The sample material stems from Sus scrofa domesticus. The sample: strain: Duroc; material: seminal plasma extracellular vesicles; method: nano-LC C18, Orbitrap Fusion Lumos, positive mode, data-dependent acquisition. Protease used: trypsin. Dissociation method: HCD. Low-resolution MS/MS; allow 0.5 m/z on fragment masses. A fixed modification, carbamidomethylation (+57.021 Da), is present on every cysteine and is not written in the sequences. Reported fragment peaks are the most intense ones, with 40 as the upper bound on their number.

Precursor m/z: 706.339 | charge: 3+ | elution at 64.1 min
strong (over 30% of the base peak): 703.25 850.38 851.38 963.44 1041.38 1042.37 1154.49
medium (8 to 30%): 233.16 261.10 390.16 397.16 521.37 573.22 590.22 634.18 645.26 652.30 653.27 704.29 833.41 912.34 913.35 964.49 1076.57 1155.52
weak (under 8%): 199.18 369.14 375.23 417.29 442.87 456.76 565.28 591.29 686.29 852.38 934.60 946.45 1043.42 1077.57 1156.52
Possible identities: {"DSGHPASPYEIIFLRDS[Formyl]QG": "good"}
Modifications: formylation on S17
Molecular formula: C93H137N25O32
Matched intensity: 89%
Neutral mass: 2115.995 Da
Identified fragments: 199.18 -> b4(2+), 369.14 -> a4, 375.23 -> b8(2+), 397.16 -> b4, 456.76 -> b9(2+), 521.37 -> b10(2+), 565.28 -> b6, 573.22 -> y5-17, 590.22 -> y5, 591.29 -> y5 isotope, 634.18 -> b12(2+) or b7-18, 652.30 -> b7, 653.27 -> b7 isotope, 686.29 -> y6-17, 703.25 -> y6, 704.29 -> y6 isotope, 833.41 -> b15-18(2+) or y7-17, 850.38 -> y7, 851.38 -> y7 isotope, 912.34 -> b9, 913.35 -> b9 isotope, 946.45 -> y8-17, 963.44 -> y8, 964.49 -> y8 isotope, 1041.38 -> b10, 1042.37 -> b10 isotope, 1076.57 -> y9, 1077.57 -> y9 isotope, 1154.49 -> b11, 1155.52 -> b11 isotope